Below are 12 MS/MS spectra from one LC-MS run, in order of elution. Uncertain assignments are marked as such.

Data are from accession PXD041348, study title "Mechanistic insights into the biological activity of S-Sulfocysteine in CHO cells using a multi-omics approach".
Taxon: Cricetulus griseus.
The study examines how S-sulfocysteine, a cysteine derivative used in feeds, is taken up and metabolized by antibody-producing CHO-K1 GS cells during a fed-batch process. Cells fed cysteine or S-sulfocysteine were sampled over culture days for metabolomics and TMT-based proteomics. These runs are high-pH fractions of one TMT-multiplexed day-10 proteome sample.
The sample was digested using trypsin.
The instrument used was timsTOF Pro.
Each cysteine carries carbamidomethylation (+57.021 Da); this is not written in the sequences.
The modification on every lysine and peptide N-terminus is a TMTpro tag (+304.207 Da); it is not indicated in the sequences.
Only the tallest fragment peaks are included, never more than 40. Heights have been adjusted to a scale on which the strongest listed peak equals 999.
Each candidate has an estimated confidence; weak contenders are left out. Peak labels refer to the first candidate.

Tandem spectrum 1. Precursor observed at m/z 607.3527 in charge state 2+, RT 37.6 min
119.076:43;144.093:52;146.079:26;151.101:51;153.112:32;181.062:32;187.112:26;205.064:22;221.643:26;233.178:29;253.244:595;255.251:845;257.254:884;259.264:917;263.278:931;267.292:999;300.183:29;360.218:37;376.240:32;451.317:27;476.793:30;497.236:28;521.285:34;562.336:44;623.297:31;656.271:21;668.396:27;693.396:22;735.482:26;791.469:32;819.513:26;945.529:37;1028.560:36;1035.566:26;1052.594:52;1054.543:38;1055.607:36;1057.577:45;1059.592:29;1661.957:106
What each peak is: no ion series assigned
Proposed peptide: no reliable match

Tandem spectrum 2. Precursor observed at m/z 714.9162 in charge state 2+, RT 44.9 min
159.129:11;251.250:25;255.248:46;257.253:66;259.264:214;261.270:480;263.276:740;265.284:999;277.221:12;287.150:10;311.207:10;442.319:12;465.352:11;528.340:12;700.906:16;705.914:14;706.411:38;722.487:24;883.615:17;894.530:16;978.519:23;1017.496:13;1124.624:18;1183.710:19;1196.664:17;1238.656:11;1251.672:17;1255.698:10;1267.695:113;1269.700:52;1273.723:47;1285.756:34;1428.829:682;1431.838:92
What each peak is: no ion series assigned
Proposed peptide: unknown

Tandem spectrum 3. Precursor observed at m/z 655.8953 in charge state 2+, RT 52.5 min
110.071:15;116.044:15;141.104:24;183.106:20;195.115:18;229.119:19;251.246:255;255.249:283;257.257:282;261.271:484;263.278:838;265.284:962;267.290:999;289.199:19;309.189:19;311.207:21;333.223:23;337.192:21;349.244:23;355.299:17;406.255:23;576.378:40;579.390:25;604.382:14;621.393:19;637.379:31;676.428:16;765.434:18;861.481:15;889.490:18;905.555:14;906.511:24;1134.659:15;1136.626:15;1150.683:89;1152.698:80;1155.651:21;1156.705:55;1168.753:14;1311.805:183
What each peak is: no ion series assigned
Proposed peptide: none found

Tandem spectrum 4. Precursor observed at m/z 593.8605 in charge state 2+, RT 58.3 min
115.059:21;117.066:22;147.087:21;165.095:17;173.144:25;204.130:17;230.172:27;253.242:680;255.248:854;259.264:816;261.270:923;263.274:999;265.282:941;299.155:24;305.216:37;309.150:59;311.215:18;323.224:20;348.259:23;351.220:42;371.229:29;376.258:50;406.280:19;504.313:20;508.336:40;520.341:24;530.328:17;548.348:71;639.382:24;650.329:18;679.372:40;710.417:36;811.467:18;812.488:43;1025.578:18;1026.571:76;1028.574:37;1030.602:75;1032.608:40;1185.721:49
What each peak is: no ion series assigned
Proposed peptide: unassigned

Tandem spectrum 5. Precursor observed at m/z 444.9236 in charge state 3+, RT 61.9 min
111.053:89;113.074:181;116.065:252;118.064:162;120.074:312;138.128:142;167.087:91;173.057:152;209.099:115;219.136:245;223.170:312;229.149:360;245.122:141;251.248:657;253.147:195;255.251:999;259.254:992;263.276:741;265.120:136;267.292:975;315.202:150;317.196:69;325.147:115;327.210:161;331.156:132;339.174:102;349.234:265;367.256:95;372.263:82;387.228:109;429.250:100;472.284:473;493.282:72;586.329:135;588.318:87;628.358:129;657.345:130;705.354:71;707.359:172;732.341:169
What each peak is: 472.284 y4, 245.122 y2-NH3
Proposed peptide: RLGDDPLSR (0.45)

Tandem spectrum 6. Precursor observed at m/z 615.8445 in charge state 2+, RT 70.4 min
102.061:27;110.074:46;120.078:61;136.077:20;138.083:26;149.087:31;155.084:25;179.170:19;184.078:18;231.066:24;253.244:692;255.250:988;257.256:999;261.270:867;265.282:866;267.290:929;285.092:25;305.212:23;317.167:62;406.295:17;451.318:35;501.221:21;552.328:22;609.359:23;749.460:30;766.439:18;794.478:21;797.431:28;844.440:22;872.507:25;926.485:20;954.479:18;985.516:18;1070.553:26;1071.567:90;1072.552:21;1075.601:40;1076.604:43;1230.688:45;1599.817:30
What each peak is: no ion series assigned
Proposed peptide: unassigned

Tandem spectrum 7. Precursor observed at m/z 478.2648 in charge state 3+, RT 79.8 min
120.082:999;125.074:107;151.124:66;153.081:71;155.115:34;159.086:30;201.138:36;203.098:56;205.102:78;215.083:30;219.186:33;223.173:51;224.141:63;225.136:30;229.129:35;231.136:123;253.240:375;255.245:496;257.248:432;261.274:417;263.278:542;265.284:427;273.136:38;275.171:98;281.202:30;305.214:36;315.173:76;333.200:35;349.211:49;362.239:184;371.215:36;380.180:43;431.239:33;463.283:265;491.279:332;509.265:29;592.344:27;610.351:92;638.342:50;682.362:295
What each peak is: no ion series assigned
Proposed peptide: not identified

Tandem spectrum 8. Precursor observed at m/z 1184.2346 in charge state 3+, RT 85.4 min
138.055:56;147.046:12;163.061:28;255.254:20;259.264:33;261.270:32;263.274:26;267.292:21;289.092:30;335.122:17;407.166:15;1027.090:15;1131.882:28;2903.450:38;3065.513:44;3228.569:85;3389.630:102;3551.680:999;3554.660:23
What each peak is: no ion series assigned
Proposed peptide: not identified

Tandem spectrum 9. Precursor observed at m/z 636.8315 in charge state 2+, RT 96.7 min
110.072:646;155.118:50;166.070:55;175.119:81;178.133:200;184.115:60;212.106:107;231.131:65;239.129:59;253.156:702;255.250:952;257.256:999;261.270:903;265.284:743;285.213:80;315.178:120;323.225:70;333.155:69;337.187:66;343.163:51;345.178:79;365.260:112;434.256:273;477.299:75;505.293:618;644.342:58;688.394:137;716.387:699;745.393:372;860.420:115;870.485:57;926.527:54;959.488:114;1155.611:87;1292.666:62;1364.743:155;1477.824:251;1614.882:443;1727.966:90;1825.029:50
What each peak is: no ion series assigned
Proposed peptide: unidentified

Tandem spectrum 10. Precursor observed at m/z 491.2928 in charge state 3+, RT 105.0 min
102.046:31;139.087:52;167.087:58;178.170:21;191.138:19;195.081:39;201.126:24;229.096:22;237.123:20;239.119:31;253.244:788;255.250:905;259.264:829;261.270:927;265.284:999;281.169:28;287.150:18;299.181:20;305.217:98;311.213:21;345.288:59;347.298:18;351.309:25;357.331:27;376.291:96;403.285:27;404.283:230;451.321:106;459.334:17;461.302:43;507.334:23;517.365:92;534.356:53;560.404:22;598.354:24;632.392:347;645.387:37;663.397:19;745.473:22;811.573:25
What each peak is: 451.321 y1, 598.354 y2, 404.283 b1, 517.365 b2, 632.392 b3, 745.473 b4, 534.356 y2-CH4SO, 663.397 y3-CH4SO, 376.291 a1
Proposed peptide: VLDLEM(ox)K (0.90)

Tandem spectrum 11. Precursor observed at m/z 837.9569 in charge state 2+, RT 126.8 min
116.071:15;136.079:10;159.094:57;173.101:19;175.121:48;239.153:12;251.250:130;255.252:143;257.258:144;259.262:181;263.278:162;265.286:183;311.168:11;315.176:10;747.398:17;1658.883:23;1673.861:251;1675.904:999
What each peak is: no ion series assigned
Proposed peptide: none found

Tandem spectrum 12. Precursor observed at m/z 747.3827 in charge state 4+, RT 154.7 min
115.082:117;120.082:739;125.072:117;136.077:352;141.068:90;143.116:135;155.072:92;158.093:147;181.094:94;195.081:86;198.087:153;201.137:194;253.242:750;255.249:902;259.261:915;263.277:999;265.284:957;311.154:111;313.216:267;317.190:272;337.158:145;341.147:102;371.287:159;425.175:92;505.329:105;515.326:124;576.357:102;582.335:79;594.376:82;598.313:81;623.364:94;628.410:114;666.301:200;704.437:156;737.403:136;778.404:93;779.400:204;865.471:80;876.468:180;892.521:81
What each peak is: 515.326 y5, 628.410 y6, 505.329 b2, 576.357 b3, 704.437 b4, 892.521 b6, 158.093 y1-NH3, 120.082 F immonium
Proposed peptide: VTAQSTNSEETMQGEFNTVLLAVGR (0.90)